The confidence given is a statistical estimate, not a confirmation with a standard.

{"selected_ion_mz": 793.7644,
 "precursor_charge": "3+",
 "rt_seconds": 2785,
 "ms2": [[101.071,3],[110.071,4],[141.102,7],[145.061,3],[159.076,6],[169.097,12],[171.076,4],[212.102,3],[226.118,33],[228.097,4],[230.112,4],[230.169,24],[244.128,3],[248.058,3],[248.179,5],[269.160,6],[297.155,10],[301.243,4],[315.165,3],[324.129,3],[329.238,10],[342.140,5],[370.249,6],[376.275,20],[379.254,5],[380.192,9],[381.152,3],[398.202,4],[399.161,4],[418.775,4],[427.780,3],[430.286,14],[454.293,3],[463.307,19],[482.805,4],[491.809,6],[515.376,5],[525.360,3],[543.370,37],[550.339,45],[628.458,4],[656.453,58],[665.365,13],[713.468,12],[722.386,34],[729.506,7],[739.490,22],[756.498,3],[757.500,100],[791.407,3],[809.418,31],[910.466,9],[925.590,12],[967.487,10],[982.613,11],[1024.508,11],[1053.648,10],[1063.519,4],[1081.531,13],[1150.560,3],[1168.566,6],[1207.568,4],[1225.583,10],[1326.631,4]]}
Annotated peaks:
* 376.275 = y1 +K(tmt)
* 463.307 = y2 +S
* 550.339 = y3 +S
* 665.365 = y4 +D
* 722.386 = y5 +G
* 809.418 = y6 +S
* 910.466 = y7 +T
* 967.487 = y8 +G
* 1024.508 = y9 +G
* 1081.531 = y10 +G
* 1168.566 = y11 +S
* 1225.583 = y12 +G
* 1326.631 = y13 +T
* 329.238 = b1 +(tmt)-V
* 430.286 = b2 +T
* 543.370 = b3 +L
* 656.453 = b4 +L
* 757.500 = b5 +T
* 925.590 = b7 +PA
* 982.613 = b8 +G
* 1053.648 = b9 +A
* 791.407 = y6-H2O
* 1063.519 = y10-H2O
* 1150.560 = y11-H2O
* 1207.568 = y12-H2O
* 525.360 = b3-H2O
* 739.490 = b5-H2O
* 301.243 = a1
* 515.376 = a3
* 628.458 = a4
* 729.506 = a5
* 141.102 = internal-PA-CO
* 145.061 = internal-GS
* 159.076 = internal-TG
* 169.097 = internal-PA
* 212.102 = internal-GAT-H2O
* 226.118 = internal-PAG
* 230.112 = internal-GAT
* 297.155 = internal-PAGA
* 398.202 = internal-PAGAT
* 230.169 = cleaved tag
Sequence: (tmt)-VTLLTPAGATGSGGGTSGDSSK(tmt) (confidence 99%)
PTMs: a TMT 6/10/11-plex tag on the N-terminus and a TMT 6/10/11-plex tag on K22
Molecular formula: C94[13C]8H173N25[15N]2O37
Calculated monoisotopic mass: 2378.2695 Da
Bond coverage: 20 of 21
Protein match: Regulator of nonsense transcripts 3B (UPF3B, Q9BZI7)
Protein positions: 14-35
Neutral mass: 2378.271 Da
Stretches of unproven order: P6-A7

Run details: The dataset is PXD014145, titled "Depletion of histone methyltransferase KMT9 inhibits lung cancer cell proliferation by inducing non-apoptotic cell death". The material is from Homo sapiens. The sample: strain: A549; material: cells; time: 3 days after transfection; medium: DMEM with 10% fetal calf serum; mixed conditions: siControl and siKMT9alpha knock-down, 4 replicates each. The peptides come from proteins digested with trypsin. Peptides were fragmented with HCD and the spectra were recorded on Q Exactive.